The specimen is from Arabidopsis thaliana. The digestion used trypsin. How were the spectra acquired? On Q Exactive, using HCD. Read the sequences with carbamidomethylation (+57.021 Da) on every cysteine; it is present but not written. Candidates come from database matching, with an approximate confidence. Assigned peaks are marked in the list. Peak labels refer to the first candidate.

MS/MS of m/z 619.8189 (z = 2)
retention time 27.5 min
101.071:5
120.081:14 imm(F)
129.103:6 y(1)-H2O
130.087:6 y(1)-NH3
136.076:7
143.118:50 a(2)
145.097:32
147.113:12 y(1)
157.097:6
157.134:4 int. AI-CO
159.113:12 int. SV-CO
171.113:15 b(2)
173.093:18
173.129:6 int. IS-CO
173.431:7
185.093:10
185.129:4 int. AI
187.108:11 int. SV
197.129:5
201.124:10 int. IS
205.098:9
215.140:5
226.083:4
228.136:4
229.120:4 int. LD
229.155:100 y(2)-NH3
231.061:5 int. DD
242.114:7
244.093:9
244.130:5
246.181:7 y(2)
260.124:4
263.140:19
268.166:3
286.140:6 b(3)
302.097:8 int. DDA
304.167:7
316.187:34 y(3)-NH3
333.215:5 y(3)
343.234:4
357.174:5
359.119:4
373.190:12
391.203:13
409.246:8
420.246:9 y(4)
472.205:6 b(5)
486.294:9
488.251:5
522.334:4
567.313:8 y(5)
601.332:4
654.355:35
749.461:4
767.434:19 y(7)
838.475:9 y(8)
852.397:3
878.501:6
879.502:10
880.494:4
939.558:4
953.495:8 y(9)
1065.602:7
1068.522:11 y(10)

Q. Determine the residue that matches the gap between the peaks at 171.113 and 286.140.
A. Gap of 115.027 observed, consistent with residue mass 115.027 for aspartate (D).

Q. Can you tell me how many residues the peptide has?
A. It contains 12 residues.

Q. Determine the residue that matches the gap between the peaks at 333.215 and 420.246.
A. The step is 87.031; serine (S) has residue mass 87.032 and matches it.

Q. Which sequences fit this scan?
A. GLDDAISFSSVK (confident)